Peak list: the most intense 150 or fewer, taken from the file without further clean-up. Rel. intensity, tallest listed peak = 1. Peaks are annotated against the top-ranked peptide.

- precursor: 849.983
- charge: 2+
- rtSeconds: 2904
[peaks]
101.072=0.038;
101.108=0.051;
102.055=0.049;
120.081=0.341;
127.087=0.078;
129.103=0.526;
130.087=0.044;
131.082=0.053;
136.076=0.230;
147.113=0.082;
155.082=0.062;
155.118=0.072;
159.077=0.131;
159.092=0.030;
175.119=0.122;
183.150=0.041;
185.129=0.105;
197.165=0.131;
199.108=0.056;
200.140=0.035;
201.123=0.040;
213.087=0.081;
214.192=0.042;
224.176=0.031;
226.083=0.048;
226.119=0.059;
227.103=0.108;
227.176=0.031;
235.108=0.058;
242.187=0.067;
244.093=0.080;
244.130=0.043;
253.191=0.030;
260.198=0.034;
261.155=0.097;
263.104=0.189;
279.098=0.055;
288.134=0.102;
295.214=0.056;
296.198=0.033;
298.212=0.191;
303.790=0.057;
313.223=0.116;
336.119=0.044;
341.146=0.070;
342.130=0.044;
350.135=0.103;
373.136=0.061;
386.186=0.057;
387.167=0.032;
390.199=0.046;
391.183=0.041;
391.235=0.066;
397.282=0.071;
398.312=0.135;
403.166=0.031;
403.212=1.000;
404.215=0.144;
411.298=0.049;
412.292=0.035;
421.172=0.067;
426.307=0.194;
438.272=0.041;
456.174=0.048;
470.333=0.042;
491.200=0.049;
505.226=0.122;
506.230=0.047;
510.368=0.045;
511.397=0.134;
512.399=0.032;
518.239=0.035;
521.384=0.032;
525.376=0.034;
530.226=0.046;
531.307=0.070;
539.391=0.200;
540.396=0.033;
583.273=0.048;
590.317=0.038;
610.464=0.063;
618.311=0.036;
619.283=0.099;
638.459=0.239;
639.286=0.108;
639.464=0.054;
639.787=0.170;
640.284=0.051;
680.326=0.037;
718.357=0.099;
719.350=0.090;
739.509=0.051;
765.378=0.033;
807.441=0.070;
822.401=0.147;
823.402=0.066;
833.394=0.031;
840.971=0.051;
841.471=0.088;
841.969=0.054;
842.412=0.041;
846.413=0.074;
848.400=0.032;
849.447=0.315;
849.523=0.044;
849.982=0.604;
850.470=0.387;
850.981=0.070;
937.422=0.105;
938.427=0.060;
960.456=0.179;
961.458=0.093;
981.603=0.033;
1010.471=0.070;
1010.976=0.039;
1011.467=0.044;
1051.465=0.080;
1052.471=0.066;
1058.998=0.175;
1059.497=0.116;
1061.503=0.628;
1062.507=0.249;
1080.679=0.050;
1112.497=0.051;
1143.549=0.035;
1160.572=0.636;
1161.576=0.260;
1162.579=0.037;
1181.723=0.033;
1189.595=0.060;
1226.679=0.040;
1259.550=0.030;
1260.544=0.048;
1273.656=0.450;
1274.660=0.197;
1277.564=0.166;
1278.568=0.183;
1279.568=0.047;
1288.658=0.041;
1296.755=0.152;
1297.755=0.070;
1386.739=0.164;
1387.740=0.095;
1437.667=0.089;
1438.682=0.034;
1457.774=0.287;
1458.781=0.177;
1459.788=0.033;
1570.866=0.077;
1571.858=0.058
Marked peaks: {"175.119": "y1 +R", "403.212": "y3 +PM", "518.239": "y4 +D", "619.283": "y5 +T", "718.357": "y6 +V", "846.413": "y7 +Q", "960.456": "y8 +N", "1061.503": "y9 +T", "1160.572": "y10 +V", "1273.656": "y11 +L", "1386.739": "y12 +L", "1457.774": "y13 +A", "1570.866": "y14 +L", "242.187": "b2 +KL", "313.223": "b3 +A", "426.307": "b4 +L", "539.391": "b5 +L", "638.459": "b6 +V", "739.509": "b7 +T", "981.603": "b9 +NQ", "1080.679": "b10 +V", "1181.723": "b11 +T", "1296.755": "b12 +D", "386.186": "y3-NH3", "1143.549": "y10-NH3", "224.176": "b2-H2O", "295.214": "b3-H2O", "296.198": "b3-NH3", "521.384": "b5-H2O", "101.108": "a1", "214.192": "a2", "398.312": "a4", "511.397": "a5", "610.464": "a6", "840.971": "precursor-H2O^2", "841.471": "precursor-NH3^2", "849.982": "precursor^2", "185.129": "int LA", "201.123": "int VT", "213.087": "int DP", "227.176": "int LL", "298.212": "int LAL", "397.282": "int ALLV", "411.298": "int LALL", "101.072": "immonium Q", "404.215": "y3+i", "512.399": "a5+i", "540.396": "b5+i", "639.464": "b6+i", "841.969": "precursor-NH3^2+i", "961.458": "y8+i", "1062.507": "y9+i", "1161.576": "y10+i", "1162.579": "y10+2i", "1274.660": "y11+i", "1297.755": "b12+i", "1387.740": "y12+i", "1458.781": "y13+i", "1459.788": "y13+2i", "1571.858": "y14+i"}
Interpretation: KLALLVTNQVTDPMR (0.99)
PTMs: none | Calculated mass: 1697.9498 Da | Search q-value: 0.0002 | Source protein: glycogenin glucosyltransferase (LOC116291870, A0A6P8HJB6) | Order taken from the database: P13-M14

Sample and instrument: The sample originates from Actinia fragacea. Recorded for this sample: extract: SDT buffer protein extract, trypsin digest. Cleaved with trypsin. The peptide ions were fragmented by HCD; the mass spectrometer was Q Exactive HF.